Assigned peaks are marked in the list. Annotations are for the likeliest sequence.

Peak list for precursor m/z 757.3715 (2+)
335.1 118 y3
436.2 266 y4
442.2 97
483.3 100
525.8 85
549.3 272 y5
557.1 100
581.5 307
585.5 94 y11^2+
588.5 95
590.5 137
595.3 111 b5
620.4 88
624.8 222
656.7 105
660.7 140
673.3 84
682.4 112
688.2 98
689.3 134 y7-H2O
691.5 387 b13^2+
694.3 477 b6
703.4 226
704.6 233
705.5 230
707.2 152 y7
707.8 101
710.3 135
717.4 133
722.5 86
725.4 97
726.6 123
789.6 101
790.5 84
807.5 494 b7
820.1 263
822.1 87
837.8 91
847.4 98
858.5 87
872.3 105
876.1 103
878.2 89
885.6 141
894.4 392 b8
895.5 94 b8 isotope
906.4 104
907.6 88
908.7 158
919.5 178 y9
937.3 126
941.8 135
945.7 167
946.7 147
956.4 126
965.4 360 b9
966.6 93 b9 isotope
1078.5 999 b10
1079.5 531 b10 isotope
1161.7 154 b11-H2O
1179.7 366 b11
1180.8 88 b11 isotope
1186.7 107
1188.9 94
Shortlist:
1) C[Carbamidomethyl]SPHLVLSALTSDN, 99%
Molecular formula: C63H104N18O23S
Precursor mass error: +2.8 ppm
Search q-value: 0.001
Protein: Hemopexin (HPX, P02790)
Measured neutral mass: 1512.728 Da

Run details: The specimen is from Homo sapiens. Conditions of this sample: material: blood plasma, immunodepleted of 14 abundant proteins. Digest: trypsin. The instrument in this experiment was LTQ Orbitrap Elite; ions were fragmented by CID. Fragment masses are of low resolution, good to about 0.5 m/z.